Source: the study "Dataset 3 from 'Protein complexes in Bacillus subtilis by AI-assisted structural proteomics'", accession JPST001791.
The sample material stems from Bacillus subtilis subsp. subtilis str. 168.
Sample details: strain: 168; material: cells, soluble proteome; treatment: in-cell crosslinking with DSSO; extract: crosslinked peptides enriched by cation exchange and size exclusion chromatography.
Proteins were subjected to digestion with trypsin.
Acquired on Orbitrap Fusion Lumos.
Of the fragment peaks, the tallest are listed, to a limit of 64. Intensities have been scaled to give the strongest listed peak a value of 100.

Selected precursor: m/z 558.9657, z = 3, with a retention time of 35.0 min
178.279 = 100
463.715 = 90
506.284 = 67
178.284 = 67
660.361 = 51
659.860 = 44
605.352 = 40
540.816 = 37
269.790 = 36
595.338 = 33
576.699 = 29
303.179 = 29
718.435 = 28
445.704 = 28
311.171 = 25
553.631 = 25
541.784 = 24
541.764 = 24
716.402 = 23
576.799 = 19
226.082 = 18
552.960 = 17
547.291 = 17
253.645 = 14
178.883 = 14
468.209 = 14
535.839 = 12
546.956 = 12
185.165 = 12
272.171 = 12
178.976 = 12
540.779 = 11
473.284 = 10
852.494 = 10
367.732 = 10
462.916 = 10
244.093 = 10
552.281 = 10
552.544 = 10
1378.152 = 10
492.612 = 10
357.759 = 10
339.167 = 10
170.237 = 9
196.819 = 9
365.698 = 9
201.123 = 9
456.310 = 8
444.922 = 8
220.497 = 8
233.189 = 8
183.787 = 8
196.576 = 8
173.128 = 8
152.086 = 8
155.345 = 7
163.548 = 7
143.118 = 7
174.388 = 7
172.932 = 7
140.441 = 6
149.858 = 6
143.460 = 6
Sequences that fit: {"ENIETEQLIVPHPR": 0.99}
PTMs: none
Calculated monoisotopic mass: 1673.8737 Da
Explained intensity: 33%
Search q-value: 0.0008
Source protein: 2-amino-4-hydroxy-6-hydroxymethyldihydropteridine pyrophosphokinase (folK, P29252)
Protein positions: 105-118
Taxon: Bacillus subtilis
Order taken from the database: E1-N2, T5-L8, P11-H12, P13-R14
Ions assigned: b2-H2O = 226.082, b2 = 244.093, y4++ = 253.645, y2 = 272.171, y5++ = 303.179, b3-H2O = 339.167, b4-H2O = 468.209, y4 = 506.284, prec-H2O+++ = 552.960, y10++ = 595.338, y5 = 605.352, y11++ = 659.860, y11++ iso1 = 660.361, y12++ = 716.402, y6 = 718.435